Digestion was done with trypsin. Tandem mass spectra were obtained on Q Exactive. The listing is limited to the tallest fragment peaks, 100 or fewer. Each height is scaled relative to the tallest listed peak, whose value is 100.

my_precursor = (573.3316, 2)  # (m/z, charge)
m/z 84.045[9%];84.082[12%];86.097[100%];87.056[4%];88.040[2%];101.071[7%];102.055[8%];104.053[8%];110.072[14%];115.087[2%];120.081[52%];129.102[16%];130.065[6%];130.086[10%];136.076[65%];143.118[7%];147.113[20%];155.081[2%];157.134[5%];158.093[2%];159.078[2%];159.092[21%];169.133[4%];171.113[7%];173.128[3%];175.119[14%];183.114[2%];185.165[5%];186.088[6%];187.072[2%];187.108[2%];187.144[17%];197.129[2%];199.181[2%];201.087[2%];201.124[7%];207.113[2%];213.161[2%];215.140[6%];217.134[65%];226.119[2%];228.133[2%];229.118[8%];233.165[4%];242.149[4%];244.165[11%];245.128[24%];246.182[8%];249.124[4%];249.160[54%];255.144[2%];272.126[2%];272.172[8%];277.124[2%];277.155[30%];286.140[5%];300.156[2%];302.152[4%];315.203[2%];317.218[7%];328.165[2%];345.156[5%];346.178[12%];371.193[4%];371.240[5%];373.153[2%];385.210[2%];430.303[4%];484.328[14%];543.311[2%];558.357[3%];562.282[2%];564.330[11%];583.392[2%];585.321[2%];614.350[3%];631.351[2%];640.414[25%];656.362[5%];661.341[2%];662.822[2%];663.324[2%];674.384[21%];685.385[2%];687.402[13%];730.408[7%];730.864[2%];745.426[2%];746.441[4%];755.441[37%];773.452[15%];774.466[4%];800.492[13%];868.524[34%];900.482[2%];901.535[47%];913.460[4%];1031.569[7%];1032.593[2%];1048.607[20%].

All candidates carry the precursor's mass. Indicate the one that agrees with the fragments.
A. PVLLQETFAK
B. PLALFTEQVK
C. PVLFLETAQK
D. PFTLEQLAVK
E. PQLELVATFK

D fits best. Matched fragment ions of the b and y series: 3 for A, 4 for B, 3 for C, 12 for D and 3 for E.

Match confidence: confident
What each peak is:
imm. L/I: 86.097
a2: 217.134
imm. F: 120.081
y8: 901.535
b2: 245.128
y1: 147.113
y9: 1048.607
y1-18: 129.102
y6: 687.402
y7: 800.492
b3: 346.178
imm. K-17: 84.082
precursor-18^2+: 564.330
y1-17: 130.086
imm. E-18: 84.045
imm. E: 102.055
y2: 246.182
imm. Q: 101.071
y3: 317.218
y9-17: 1031.569
y4: 430.303
internal-LEQ: 371.193
y5: 558.357
b3-18: 328.165
b8: 900.482